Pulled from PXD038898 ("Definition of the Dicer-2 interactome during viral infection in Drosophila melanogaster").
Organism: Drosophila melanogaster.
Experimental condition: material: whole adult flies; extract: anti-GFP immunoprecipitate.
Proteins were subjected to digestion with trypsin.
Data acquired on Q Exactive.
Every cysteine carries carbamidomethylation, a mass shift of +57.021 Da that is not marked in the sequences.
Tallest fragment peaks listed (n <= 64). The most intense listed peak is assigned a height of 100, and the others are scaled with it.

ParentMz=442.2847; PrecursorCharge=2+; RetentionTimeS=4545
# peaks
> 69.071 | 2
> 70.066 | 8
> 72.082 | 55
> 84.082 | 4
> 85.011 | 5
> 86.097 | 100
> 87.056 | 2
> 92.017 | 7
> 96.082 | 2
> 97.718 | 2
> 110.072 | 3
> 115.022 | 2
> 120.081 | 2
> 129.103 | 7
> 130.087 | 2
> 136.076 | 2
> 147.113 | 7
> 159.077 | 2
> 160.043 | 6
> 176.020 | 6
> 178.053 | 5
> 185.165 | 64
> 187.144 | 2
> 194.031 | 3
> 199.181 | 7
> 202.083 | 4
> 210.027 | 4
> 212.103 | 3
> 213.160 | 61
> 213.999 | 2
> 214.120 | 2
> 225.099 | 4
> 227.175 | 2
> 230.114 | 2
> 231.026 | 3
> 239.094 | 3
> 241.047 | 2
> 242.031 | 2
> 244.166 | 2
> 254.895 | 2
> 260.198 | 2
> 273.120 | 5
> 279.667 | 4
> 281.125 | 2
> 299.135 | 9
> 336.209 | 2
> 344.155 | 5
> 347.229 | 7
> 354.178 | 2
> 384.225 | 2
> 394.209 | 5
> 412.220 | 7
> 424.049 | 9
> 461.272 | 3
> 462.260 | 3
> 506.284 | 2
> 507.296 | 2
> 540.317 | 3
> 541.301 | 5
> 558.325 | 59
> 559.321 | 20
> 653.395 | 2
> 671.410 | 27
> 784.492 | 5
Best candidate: VLIPNSLK (confidence 99%)
Modified residues: none; Bonds covered: 7 of 7; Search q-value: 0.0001; Protein match: LD47970p (anon-WO0172774.58, Q9VTZ7); Residues: 469-476; Neutral mass: 882.555 Da; Residues the ladder does not order: none
Peaks accounted for:
  70.066 imm. P
  72.082 imm. V
  84.082 imm. K-NH3
  86.097 imm. L/I
  87.056 imm. N
  129.103 y1-H2O
  130.087 y1-NH3
  147.113 y1
  185.165 a2
  199.181 int LI-CO
  202.083 int NS
  212.103 int PN
  213.160 b2
  227.175 int LI
  260.198 y2
  279.667 y5++
  281.125 int PNS-H2O
  299.135 int PNS
  336.209 y6++
  347.229 y3
  412.220 int IPNS
  461.272 y4
  540.317 y5-H2O
  541.301 y5-NH3
  558.325 y5
  653.395 y6-H2O
  671.410 y6
  784.492 y7